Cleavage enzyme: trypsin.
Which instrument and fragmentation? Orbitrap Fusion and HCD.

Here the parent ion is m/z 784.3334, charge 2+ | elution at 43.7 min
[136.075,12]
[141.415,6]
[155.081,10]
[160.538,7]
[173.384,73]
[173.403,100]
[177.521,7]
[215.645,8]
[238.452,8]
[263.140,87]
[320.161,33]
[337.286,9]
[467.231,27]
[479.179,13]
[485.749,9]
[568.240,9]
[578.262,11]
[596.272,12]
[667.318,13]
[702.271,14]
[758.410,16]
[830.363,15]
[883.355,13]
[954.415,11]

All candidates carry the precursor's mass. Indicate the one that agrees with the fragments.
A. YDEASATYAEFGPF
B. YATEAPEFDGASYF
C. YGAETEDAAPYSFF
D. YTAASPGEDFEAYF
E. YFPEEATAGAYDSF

A

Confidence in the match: 99%
Marked peaks: imm. Y at 136.075; int. GP at 155.081; y2 at 263.140; y3 at 320.161; y4 at 467.231; b4 at 479.179; y5-H2O at 578.262; y5 at 596.272; y6 at 667.318; b8-H2O at 883.355